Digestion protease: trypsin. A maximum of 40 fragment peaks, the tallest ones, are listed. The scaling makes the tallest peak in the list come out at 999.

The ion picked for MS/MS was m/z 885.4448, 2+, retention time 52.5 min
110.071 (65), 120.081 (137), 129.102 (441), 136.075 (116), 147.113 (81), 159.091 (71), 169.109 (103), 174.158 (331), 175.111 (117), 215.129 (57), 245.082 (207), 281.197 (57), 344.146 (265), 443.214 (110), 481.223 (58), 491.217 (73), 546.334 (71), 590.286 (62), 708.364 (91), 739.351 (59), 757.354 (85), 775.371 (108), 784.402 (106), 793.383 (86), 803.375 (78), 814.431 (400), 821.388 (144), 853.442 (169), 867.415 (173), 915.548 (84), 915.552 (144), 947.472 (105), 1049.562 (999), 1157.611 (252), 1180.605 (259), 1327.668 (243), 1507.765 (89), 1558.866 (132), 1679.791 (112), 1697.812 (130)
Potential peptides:
1. EDVVFMPVSGYTGAGLK - highly likely
Theoretical neutral mass: 1768.8706 Da; Error: +2.5 ppm; Matched intensity: 45%
Matched peaks:
110.071 65 ?
120.081 137 immonium F
129.102 441 y1-H2O
136.075 116 immonium Y
147.113 81 y1
159.091 71 ?
169.109 103 ?
174.158 331 ?
175.111 117 ?
215.129 57 ?
245.082 207 ?
281.197 57 ?
344.146 265 b3
443.214 110 b4
481.223 58 ?
491.217 73 ?
546.334 71 ?
590.286 62 b5
708.364 91 ?
739.351 59 ?
757.354 85 ?
775.371 108 ?
784.402 106 ?
793.383 86 ?
803.375 78 ?
814.431 400 ?
821.388 144 ?
853.442 169 y9
867.415 173 ?
915.548 84 ?
915.552 144 ?
947.472 105 ?
1049.562 999 y11
1157.611 252 ?
1180.605 259 y12
1327.668 243 y13
1507.765 89 ?
1558.866 132 ?
1679.791 112 ?
1697.812 130 ?